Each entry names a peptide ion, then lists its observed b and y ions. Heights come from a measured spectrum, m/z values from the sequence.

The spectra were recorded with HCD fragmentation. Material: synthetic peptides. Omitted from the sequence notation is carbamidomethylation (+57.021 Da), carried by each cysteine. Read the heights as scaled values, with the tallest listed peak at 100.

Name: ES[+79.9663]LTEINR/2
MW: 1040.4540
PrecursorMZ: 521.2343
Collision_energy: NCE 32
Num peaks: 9
175.119 11 y1
266.148 91 y4^2
289.162 37 y2
297.048 3 b2
316.672 7 y5^2
402.246 63 y3
531.289 77 y4
632.336 100 y5
745.420 11 y6

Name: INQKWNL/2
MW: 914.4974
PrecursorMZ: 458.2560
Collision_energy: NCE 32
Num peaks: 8
132.102 40 y1
228.134 61 b2
246.145 38 y2
432.224 33 y3
560.319 53 y4
670.367 23 b5
688.378 29 y5
802.421 100 y6

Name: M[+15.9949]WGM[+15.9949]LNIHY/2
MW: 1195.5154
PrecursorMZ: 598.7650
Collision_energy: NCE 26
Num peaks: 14
182.081 82 y1
319.140 48 y2
334.122 34 b2
391.143 9 b3
432.224 10 y3
508.228 40 b8^2
525.247 11 y8^2
538.179 13 b4
546.267 35 y4
659.351 37 y5
806.387 9 y6
863.408 100 y7
878.390 20 b7
1049.487 18 y8

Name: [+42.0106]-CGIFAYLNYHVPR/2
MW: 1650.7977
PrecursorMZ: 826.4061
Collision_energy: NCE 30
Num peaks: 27
175.119 5 y1
260.070 65 b2
272.172 96 y2
371.240 33 y3
373.154 100 b3
449.748 2 y7^2
508.299 21 y4
520.222 60 b4
531.280 10 y8^2
566.799 14 y9^2
591.260 52 b5
640.333 49 y10^2
671.362 16 y5
696.875 8 y11^2
725.385 24 y12^2
754.323 16 b6
785.405 38 y6
867.407 5 b7
898.489 47 y7
1061.553 60 y8
1132.590 55 y9
1144.513 10 b9
1279.658 78 y10
1281.572 16 b10
1380.641 21 b11
1392.742 1 y11
1449.764 7 y12

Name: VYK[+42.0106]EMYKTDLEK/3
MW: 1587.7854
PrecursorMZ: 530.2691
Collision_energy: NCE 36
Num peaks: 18
147.113 57 y1
263.139 10 b2
276.155 22 y2
367.208 1 y6^2
389.239 31 y3
433.245 10 b3
504.266 18 y4
514.260 7 y8^2
562.287 6 b4
578.781 11 y9^2
605.314 58 y5
663.834 100 y10^2
733.409 38 y6
745.366 59 y11^2
896.472 47 y7
1027.513 59 y8
1156.555 73 y9
1326.661 6 y10

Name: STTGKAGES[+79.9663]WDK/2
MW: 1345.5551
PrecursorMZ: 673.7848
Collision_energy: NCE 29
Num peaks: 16
147.113 100 y1
189.087 72 b2
262.140 52 y2
347.156 20 b4
448.219 40 y3
475.251 32 b5
529.221 26 y9^2
546.288 70 b6
579.745 98 y10^2
603.310 30 b7
732.352 28 b8
801.281 27 y6
872.319 91 y7
1057.435 33 y9
1158.483 35 y10
1200.457 25 b11

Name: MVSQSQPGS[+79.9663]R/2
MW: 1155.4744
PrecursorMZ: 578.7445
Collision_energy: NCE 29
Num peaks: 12
175.119 8 y1
231.116 95 b2
318.148 17 b3
342.117 7 y2
446.207 7 b4
463.690 11 y8^2
496.192 70 y4
533.239 11 b5
661.297 9 b6
711.282 45 y6
839.341 7 y7
926.373 100 y8